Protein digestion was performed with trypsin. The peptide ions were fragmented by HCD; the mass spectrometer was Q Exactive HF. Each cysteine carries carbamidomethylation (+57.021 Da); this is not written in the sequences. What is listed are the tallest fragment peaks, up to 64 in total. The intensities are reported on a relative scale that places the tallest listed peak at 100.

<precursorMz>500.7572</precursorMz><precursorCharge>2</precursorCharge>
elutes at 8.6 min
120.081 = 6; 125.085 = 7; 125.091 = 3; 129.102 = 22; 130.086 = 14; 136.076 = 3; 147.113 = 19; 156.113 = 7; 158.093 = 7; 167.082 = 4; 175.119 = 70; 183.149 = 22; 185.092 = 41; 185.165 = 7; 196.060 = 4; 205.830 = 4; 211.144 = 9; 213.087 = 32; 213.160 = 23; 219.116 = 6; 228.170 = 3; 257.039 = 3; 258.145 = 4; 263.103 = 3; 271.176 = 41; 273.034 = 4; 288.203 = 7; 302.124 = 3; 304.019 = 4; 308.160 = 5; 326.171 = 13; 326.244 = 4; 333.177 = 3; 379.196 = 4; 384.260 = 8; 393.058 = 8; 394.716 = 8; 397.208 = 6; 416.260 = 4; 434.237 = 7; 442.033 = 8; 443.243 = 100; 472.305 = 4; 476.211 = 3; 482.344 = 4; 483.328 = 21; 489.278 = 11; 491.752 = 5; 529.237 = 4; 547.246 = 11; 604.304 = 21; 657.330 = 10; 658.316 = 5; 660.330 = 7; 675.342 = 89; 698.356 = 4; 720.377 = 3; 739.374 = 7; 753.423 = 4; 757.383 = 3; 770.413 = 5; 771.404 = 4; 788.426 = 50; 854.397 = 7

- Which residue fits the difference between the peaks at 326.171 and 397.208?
  A difference of 71.037 is observed; it matches alanine (A), residue mass 71.037.

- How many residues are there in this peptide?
  Length: 9 residues.

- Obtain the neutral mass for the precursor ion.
  The m/z less the proton mass (1.00728), all multiplied by 2, is 999.500 Da.

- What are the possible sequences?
  DPLADRGEK (very strong, 99%)

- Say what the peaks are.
  y1-H2O 129.102; y1-NH3 130.086; y1 147.113; int PL-CO 183.149; a2 185.092; int PL 211.144; b2 213.087; y2-H2O 258.145; b3-H2O 308.160; b3 326.171; y3 333.177; b4-H2O 379.196; y7²⁺ 394.716; b4 397.208; y8-H2O²⁺ 434.237; y8²⁺ 443.243; y4 489.278; precursor-H2O²⁺ 491.752; y5 604.304; y6-H2O 657.330; y6-NH3 658.316; y6 675.342; y7-H2O 770.413; y7-NH3 771.404; y7 788.426; b8 854.397

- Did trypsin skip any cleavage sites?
  1, located after R6.